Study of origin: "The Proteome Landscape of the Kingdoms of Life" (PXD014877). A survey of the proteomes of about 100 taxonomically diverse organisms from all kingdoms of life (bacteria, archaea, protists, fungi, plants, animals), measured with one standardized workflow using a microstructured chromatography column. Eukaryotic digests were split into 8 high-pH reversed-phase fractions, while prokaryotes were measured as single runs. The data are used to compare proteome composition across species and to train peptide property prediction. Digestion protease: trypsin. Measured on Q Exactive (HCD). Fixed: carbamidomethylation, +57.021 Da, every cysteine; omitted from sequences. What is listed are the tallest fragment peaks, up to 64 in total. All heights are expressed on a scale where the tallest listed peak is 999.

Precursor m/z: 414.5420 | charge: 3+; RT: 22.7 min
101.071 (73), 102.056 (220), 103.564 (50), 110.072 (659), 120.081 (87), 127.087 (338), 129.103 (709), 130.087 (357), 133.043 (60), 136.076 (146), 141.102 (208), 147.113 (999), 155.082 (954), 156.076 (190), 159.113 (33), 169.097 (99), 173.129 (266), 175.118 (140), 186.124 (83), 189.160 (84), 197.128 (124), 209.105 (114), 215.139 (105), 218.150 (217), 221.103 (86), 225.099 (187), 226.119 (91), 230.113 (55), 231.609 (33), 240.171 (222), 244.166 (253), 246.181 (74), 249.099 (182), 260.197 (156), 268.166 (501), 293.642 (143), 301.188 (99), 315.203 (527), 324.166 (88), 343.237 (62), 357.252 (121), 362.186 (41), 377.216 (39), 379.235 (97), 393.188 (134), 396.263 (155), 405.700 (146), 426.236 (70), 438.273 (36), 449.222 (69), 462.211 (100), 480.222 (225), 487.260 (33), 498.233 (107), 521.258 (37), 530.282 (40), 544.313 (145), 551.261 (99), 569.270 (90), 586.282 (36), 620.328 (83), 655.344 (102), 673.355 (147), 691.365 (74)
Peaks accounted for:
y1: 147.113
y2: 218.150
y3: 315.203
y5: 544.313
y6: 673.355
b2: 225.099
b3: 324.166
b5: 498.233
b6: 569.270
y1-H2O: 129.103
y1-NH3: 130.087
y4-NH3: 426.236
y6-H2O: 655.344
b4-H2O: 393.188
b5-H2O: 480.222
b6-H2O: 551.261
imm(Q): 101.071
imm(E): 102.056
imm(H): 110.072
Best hit: HSVSSAETQPAK, probability 99%
Calculated monoisotopic mass: 1240.6048 Da; Precursor mass error: -0.5 ppm; Cleavages seen: 8 of 11; Source protein: Erythrocyte membrane protein band 4.1 like 2 (EPB41L2, A0A8V0XPT4); Organism: Gallus gallus; Precursor neutral mass: 1240.604 Da; Order not fixed by the main ion series: H1-S2, T8-Q9